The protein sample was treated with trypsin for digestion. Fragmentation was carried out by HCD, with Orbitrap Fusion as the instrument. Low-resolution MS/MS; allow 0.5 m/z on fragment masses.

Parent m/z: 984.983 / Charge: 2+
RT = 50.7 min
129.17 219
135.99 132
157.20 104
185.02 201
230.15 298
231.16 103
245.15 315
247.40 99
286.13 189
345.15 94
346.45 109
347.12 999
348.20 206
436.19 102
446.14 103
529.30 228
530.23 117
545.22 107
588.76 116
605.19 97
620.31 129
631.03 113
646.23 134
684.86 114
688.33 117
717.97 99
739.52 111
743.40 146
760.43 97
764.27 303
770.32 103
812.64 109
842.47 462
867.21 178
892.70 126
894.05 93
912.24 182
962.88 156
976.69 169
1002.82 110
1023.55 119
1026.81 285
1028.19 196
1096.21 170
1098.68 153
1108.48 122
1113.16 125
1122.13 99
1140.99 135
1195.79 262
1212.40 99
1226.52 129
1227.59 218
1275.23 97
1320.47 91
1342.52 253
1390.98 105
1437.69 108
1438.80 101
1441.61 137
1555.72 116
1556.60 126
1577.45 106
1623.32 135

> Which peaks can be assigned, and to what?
[(347.12, "y3 +PCK"), (446.14, "y4 +V"), (620.31, "y6 +SS"), (764.27, "y8 +SG"), (1226.52, "y12"), (1555.72, "y15 +DVD"), (842.47, "y16^2 +K"), (185.02, "b2 +AL"), (286.13, "b3 +T"), (529.30, "b5 +KD"), (743.40, "b7 +VD"), (157.20, "a2"), (1556.60, "y15 isotope")]

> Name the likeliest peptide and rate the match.
ALTKDVDSLDFSGSSVPCK
Match probability: 99%

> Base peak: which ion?
Peak at m/z 347.12, assigned y3: the last 3 residues (PCK), charge 1+.

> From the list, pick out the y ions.
y3, y4, y6, y8, y12, y15 and y16.

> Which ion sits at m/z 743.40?
At m/z 743.40 the ion is b7, which denotes the first 7 residues (ALTKDVD), charge 1+.

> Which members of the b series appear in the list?
b2, b3, b5 and b7.